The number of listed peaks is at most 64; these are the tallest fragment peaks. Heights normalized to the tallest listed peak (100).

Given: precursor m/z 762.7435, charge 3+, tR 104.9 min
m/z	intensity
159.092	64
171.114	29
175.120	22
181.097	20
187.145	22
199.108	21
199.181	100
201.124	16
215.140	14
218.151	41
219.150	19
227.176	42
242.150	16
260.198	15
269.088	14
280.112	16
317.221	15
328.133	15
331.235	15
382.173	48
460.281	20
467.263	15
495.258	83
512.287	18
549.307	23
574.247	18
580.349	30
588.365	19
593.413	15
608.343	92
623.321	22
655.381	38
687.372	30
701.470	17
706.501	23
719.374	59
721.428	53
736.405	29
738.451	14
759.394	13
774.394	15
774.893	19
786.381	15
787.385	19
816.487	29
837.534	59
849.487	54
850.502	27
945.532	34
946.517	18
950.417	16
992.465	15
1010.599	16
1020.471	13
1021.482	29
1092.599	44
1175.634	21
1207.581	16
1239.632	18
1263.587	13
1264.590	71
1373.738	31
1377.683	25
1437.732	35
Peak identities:
- 218.151: y2
- 331.235: y3
- 460.281: y4
- 816.487: y7
- 945.532: y8
- 1092.599: y9
- 1239.632: y10
- 1437.732: y12
- 719.374: y12^2+
- 227.176: b2
- 495.258: b4
- 608.343: b5
- 721.428: b6
- 849.487: b7
- 201.124: y2-NH3
- 1175.634: y10-CH4SO
- 1373.738: y12-CH4SO
- 687.372: y12-CH4SO^2+
- 774.394: y13-H2O^2+
- 774.893: y13-NH3^2+
- 199.181: a2
- 467.263: a4
- 580.349: a5
- 171.114: int PT-CO
- 181.097: int PT-H2O
- 199.108: int PT
- 242.150: int LQ
- 269.088: int DH[Oxidation]
- 382.173: int LDH[Oxidation]
Peptide call: LLDH[Oxidation]ILQPTM[Oxidation]FEDIKEIAK
ID confidence: 70%

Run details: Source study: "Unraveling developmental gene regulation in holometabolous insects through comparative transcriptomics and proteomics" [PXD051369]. The sample analysed here came from Bombyx mori. Recorded for this sample: material: whole animal; time: pupa, day 3 post-pupation; stage: pupa. Protease: trypsin. Spectra were recorded on Orbitrap Exploris 480 using HCD fragmentation.